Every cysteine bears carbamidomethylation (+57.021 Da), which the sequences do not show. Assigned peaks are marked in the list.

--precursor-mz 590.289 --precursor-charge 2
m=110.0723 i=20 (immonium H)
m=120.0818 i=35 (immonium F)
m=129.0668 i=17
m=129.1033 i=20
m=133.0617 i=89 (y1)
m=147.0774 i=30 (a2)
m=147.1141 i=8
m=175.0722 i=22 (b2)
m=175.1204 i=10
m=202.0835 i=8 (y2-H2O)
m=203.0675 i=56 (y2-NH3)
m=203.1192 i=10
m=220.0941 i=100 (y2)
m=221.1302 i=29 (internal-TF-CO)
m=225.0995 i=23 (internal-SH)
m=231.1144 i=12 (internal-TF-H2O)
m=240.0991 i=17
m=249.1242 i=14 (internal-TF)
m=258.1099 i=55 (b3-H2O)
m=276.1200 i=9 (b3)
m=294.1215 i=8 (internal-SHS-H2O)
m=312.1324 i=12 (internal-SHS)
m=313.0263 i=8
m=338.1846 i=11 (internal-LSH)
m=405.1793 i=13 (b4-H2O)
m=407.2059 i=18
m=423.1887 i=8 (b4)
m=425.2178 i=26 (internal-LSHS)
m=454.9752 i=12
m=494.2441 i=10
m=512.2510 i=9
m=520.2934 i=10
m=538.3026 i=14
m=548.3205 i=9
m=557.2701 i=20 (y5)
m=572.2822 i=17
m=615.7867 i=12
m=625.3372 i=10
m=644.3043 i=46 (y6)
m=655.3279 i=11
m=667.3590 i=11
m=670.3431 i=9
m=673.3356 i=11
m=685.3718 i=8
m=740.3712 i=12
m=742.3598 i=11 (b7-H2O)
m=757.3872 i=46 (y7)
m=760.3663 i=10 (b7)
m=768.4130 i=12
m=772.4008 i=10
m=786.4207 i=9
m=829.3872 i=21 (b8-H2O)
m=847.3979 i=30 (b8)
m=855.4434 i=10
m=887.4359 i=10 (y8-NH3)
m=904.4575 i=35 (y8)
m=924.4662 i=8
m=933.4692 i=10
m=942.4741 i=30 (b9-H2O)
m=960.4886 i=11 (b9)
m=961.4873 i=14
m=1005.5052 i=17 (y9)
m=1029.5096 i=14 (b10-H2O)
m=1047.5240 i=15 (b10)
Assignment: SSTFLSHSISN
Certainty: 0.99
Could also be: n/a
Elemental formula: C50H78N14O19
Intensity explained: 72%
From protein: Nucleoporin Nup43 (NUP43, Q8NFH3)
Organism: Homo sapiens
Precursor neutral mass: 1178.563 Da
Order not shown by the fragments: none

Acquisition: Sample species: Homo sapiens. Fragmentation = HCD.